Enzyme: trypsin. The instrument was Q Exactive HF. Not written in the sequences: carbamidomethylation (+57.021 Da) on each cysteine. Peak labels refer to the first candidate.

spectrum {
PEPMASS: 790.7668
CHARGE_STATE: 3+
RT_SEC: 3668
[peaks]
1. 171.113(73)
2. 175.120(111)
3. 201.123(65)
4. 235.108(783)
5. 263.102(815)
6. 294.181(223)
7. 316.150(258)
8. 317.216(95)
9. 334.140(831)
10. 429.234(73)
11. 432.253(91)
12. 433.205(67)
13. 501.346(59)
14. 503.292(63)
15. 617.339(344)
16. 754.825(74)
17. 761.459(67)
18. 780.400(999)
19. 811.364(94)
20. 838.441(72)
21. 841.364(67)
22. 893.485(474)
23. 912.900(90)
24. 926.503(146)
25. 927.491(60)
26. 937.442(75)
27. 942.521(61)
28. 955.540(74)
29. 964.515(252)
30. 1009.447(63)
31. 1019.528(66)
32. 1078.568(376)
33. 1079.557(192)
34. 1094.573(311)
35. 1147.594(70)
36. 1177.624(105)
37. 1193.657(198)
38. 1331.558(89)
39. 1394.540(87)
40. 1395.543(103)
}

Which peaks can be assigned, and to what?
* 780.400 = y7
* 893.485 = y8
* 1078.568 = y10
* 617.339 = y6
* 1094.573 = b13
* 964.515 = y9
* 1193.657 = b14
* 926.503 = b11
* 175.120 = y1
* 1177.624 = y11
* 432.253 = y4
* 171.113 = b2
* 201.123 = internal IS
* 503.292 = y5
* 942.521 = y20-17^2+

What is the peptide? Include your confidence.
GIGELGISGAAPAVVNAIYNATGVR - 99%